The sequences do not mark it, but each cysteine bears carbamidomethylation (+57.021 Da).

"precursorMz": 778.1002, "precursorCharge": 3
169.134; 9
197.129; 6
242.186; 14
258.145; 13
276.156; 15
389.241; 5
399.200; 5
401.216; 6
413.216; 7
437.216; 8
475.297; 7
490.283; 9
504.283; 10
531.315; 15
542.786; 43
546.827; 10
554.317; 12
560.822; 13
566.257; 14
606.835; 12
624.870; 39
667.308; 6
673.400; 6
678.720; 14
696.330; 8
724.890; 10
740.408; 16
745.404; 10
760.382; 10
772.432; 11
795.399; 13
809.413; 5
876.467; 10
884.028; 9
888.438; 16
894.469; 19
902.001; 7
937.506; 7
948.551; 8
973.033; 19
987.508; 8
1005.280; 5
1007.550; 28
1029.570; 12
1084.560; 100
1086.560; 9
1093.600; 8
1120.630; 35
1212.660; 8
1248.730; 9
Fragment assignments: 169.134 internal PV-CO, 197.129 internal PV, 242.186 internal LK, 258.145 y2-H2O, 276.156 y2, 389.241 y3, 437.216 b4, 504.283 b9++, 531.315 y5, 542.786 y10++, 560.822 b10++, 566.257 b5, 606.835 y11++, 624.870 b11++, 667.308 b6, 673.400 b12++, 740.408 y20+++, 760.382 y7, 772.432 parent-NH3+++, 795.399 b7, 876.467 b8-H2O, 884.028 y16++, 888.438 y8, 894.469 b8, 948.551 y17++, 987.508 y9, 1007.550 b9, 1084.560 y10, 1093.600 b20++, 1120.630 b10, 1212.660 y11, 1248.730 b11
Suggested sequence: IGEHETKVILKPVQNDAAIEK (confidence 99%)
Modifications: none
Mass error: -0.4 ppm
Explained intensity: 77%
Bond coverage: 16 of 20
Termini: one end was not made by the enzyme

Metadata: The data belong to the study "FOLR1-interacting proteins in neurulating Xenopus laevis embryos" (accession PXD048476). Source organism: Xenopus laevis. Proteins were subjected to digestion with trypsin. Source instrument: Q Exactive.